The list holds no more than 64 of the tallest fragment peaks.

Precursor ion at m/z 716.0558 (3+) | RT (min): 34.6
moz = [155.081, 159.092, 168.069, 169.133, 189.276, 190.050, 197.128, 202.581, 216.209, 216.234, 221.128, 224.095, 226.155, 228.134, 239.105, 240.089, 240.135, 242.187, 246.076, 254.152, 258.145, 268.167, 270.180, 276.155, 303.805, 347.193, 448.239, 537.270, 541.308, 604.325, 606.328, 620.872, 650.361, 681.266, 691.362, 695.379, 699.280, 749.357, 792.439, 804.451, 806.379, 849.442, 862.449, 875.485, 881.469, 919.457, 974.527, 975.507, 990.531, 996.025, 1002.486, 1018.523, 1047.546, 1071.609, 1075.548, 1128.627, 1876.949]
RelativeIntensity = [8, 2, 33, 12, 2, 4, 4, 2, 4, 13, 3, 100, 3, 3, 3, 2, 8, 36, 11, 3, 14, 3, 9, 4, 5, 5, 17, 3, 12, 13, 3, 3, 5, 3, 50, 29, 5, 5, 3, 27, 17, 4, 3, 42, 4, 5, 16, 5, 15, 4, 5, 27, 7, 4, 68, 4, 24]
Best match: (cam)-VLDRPGPPEGPVAISGVTAEK
Estimated confidence: more likely than not
Neutral mass: 2145.146 Da
Peaks accounted for:
m/z 1075.548: b10+
m/z 691.362: y7+
m/z 875.485: y9+
m/z 242.187: a2+
m/z 695.379: b6+
m/z 1018.523: b9+
m/z 804.451: y8+
m/z 1876.949: y19+
m/z 448.239: y4+
m/z 990.531: a9+
m/z 258.145: y2-H2O+
m/z 604.325: y6+
m/z 169.133: internal-PV-CO
m/z 541.308: b4+
m/z 270.180: b2+
m/z 155.081: internal-PG
m/z 347.193: y3+
m/z 1071.609: y11+
m/z 276.155: y2+
m/z 197.128: internal-PV
m/z 1128.627: y12+
m/z 881.469: y18++
m/z 792.439: b7+
m/z 254.152: internal-GPV
m/z 268.167: internal-PVA

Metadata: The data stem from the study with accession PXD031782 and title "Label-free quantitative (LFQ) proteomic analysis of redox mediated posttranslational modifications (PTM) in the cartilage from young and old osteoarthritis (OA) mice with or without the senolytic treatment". The analysed material came from Mus musculus. Peptides were produced with trypsin as the protease. Acquisition was done on Q Exactive HF.